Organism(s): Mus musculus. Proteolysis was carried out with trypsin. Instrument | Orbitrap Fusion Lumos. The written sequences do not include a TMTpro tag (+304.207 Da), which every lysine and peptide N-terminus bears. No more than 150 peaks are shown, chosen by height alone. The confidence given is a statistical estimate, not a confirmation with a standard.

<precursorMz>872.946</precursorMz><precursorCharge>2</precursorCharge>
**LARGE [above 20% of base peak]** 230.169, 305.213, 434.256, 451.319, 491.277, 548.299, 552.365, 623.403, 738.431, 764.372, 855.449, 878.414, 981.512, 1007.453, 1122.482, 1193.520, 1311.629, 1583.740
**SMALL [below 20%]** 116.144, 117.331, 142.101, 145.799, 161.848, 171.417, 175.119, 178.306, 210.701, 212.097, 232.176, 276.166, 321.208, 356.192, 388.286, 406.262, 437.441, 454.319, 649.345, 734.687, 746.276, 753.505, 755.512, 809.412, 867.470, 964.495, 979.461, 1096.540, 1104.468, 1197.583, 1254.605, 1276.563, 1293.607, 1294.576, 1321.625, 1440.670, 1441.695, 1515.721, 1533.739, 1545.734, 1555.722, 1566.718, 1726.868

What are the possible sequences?
#1 EGGTDNEDATK	confident

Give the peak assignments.
cleaved tag = 305.213, a1+ = 406.262, b1+ = 434.256, y1+ = 451.319, b2+ = 491.277, b3+ = 548.299, y2+ = 552.365, y3+ = 623.403, b4+ = 649.345, y4+ = 738.431, b5+ = 764.372, y5+ = 867.470, b6+ = 878.414, y6-NH3+ = 964.495, a7+ = 979.461, y6+ = 981.512, b7+ = 1007.453, y7+ = 1096.540, b8-H2O+ = 1104.468, b8+ = 1122.482, b9+ = 1193.520, y8+ = 1197.583, y9+ = 1254.605, b10-H2O+ = 1276.563, b10+ = 1294.576, y10+ = 1311.629

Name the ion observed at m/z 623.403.
At m/z 623.403: y3+, corresponding to the last 3 residues (ATK), charge 1+.

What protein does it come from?
Cingulin-like protein 1 (Cgnl1, Q6AW69), residues 561 to 571.

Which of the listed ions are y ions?
y1, y2, y3, y4, y5, y6, y7, y8, y9 and y10.

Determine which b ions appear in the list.
b1, b2, b3, b4, b5, b6, b7, b8, b9 and b10.